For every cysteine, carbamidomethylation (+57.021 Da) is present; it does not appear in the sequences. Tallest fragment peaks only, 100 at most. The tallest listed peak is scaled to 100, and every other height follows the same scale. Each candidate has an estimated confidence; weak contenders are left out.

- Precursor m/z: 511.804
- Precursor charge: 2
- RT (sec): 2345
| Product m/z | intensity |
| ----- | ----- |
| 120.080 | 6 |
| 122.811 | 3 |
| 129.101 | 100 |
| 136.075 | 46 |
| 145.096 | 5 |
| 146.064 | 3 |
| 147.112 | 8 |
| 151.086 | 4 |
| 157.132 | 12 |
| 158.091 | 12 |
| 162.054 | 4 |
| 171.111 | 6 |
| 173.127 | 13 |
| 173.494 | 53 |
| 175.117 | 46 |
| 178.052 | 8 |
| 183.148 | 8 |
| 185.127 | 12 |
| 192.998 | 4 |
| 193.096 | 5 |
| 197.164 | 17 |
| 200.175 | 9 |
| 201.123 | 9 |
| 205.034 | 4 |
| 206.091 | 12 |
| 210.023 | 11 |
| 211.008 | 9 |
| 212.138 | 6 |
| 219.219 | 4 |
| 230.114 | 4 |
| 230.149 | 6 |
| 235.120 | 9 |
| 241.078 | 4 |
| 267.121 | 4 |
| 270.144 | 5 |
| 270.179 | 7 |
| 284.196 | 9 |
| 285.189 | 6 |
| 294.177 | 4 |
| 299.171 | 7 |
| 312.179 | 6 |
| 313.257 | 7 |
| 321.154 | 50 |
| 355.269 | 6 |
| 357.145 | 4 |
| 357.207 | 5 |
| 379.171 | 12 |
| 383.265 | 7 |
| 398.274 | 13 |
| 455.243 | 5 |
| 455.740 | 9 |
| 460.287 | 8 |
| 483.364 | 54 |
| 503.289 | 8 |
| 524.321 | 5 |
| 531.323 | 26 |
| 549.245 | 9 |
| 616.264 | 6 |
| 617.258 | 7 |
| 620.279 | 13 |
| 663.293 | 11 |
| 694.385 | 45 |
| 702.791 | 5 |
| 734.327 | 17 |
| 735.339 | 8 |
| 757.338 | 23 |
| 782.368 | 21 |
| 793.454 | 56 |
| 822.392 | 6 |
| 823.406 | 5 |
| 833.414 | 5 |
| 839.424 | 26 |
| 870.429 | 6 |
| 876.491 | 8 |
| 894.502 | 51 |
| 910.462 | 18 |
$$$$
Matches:
#1 KTVYAVVSR: 99%
PTMs: none; Monoisotopic mass: 1021.5920 Da; Matched intensity: 30%; Backbone bonds with an ion: 6 of 8; Observed mass: 1021.593 Da; Residues whose order the peaks leave open: V6-S8
Fragment ions:
- 793.454: y7
- 894.502: y8
- 136.075: immonium Y
- 175.117: y1
- 694.385: y6
- 531.323: y5
- 158.091: y1-NH3
- 876.491: y8-H2O
- 460.287: y4
- 503.289: parent-NH3^2
- 270.179: int. AVV
- 230.149: b2
- 212.138: b2-H2O

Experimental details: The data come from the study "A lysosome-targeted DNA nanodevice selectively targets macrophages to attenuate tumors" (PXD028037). The sample was obtained from Mus musculus. Protein cleavage by trypsin. Measured on Orbitrap Fusion Lumos (HCD).